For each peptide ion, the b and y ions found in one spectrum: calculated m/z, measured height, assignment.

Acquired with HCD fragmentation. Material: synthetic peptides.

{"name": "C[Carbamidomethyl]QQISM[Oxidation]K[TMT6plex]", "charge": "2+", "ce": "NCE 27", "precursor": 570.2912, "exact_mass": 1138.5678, "peaks": [[610.343, 999, "y3"], [289.096, 460, "b2"], [417.155, 440, "b3"], [723.427, 360, "y4"], [851.486, 310, "y5"], [530.239, 250, "b4"], [376.276, 240, "y1"], [523.311, 140, "y2"], [426.247, 80, "y5++"]]}

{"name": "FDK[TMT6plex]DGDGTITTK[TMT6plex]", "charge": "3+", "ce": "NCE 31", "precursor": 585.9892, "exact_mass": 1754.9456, "peaks": [[578.371, 999, "y3"], [477.323, 390, "y2"], [376.276, 250, "y1"], [691.455, 220, "y4"], [533.256, 80, "b8++"], [735.387, 70, "b4"], [454.222, 60, "b6++"], [620.361, 60, "b3"], [1065.505, 60, "b8"], [907.436, 50, "b6"], [849.524, 30, "y6"], [263.103, 20, "b2"], [289.689, 20, "y3++"], [482.732, 20, "b7++"], [792.503, 20, "y5"], [964.457, 20, "b7"], [368.197, 10, "b4++"], [589.798, 10, "b9++"], [640.322, 10, "b10++"], [747.432, 10, "y10++"], [792.409, 10, "b5"]]}

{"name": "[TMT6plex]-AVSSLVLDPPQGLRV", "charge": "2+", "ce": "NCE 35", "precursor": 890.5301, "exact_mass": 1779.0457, "peaks": [[766.457, 999, "y7"], [1014.603, 340, "b8"], [687.424, 110, "b5"], [786.492, 100, "b6"], [301.207, 90, "b1"], [400.276, 80, "b2"], [574.340, 70, "b4"], [487.308, 40, "b3"], [899.576, 40, "b7"], [669.404, 30, "y6"]]}

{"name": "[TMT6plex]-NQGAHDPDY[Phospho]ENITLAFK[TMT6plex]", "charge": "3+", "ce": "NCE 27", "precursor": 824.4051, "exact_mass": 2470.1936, "peaks": [[775.809, 999, "b11++"], [832.351, 949, "b12++"], [808.513, 939, "y5"], [594.381, 799, "y3"], [523.344, 719, "y2"], [707.465, 549, "y4"], [852.416, 470, "b6"], [376.276, 430, "y1"], [810.400, 430, "y11++"], [718.788, 370, "b10++"], [654.266, 270, "b9++"], [426.712, 250, "b6++"], [974.936, 250, "b15++"], [882.875, 210, "b13++"], [532.752, 170, "b8++"], [939.417, 150, "b14++"], [737.389, 130, "b5"], [921.597, 110, "y6"], [1035.640, 100, "y7"], [1048.470, 70, "b16++"], [600.330, 60, "b4"]]}

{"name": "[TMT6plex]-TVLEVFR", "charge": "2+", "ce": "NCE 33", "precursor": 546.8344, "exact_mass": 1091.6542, "peaks": [[672.413, 999, "b4"], [175.119, 789, "y1"], [771.481, 619, "b5"], [421.256, 509, "y3"], [543.370, 290, "b3"], [918.550, 240, "b6"], [331.218, 230, "b1"], [430.286, 210, "b2"], [762.451, 190, "y6"], [663.382, 150, "y5"], [550.298, 80, "y4"], [322.187, 70, "y2"]]}

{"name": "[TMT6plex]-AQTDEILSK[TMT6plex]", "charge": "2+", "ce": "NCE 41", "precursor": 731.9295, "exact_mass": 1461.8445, "peaks": [[645.341, 999, "b4"], [774.383, 999, "b5"], [301.207, 719, "b1"], [463.308, 599, "y2"], [429.266, 460, "b2"], [576.392, 440, "y3"], [376.276, 400, "y1"], [887.467, 380, "b6"], [818.518, 180, "y5"], [689.476, 160, "y4"], [1000.551, 140, "b7"], [530.314, 130, "b3"], [933.545, 70, "y6"], [1034.593, 70, "y7"], [1087.583, 40, "b8"], [1162.652, 40, "y8"]]}

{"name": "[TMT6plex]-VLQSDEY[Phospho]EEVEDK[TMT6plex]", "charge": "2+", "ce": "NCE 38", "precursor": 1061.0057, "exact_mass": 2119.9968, "peaks": [[376.276, 999, "y1"], [329.239, 759, "b1"], [442.323, 450, "b2"], [570.381, 370, "b3"], [772.440, 350, "b5"], [491.303, 270, "y2"], [620.345, 240, "y3"], [719.414, 160, "y4"], [901.483, 110, "b6"], [657.413, 100, "b4"], [848.456, 100, "y5"], [1402.598, 90, "b9"], [977.499, 60, "y6"], [1551.630, 60, "y10"], [1745.736, 50, "b12"], [1220.529, 40, "y7"], [1273.555, 40, "b8"], [1349.571, 40, "y8"], [1792.773, 40, "y12"], [1144.512, 30, "b7"], [1464.598, 30, "y9"], [1501.666, 30, "b10"], [1630.709, 20, "b11"]]}

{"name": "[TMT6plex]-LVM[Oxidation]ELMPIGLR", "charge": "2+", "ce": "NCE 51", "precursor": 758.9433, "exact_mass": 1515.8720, "peaks": [[343.254, 999, "b1"], [175.119, 839, "y1"], [442.323, 450, "b2"], [555.361, 240, "y5"], [345.224, 90, "y3"], [718.401, 90, "b4"], [799.486, 90, "y7"], [288.203, 70, "y2"], [686.402, 60, "y6"], [928.528, 50, "y8"], [589.358, 40, "b3"], [831.485, 20, "b5"]]}

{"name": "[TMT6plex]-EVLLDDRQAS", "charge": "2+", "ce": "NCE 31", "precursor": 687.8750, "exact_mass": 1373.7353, "peaks": [[576.274, 999, "y5"], [799.476, 909, "b5"], [635.354, 410, "b9++"], [461.247, 400, "y4"], [914.503, 270, "b6"], [359.213, 230, "b1"], [535.806, 230, "b7++"], [571.365, 220, "b3"], [458.281, 180, "b2"], [684.449, 170, "b4"], [1016.537, 150, "y9"], [599.835, 110, "b8++"], [917.469, 100, "y8"], [804.385, 80, "y7"]]}

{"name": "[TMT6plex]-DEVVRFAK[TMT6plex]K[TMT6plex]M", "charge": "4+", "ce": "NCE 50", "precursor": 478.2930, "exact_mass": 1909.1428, "peaks": [[474.240, 999, "b2"], [345.197, 629, "b1"], [573.308, 370, "b3"], [507.316, 120, "y2"], [672.377, 100, "b4"], [468.309, 70, "y4++"], [541.843, 70, "y5++"], [414.742, 60, "b5++"], [432.791, 30, "y3++"], [150.058, 20, "y1"], [1046.583, 20, "b7"], [522.658, 10, "y9+++"], [935.611, 10, "y4"]]}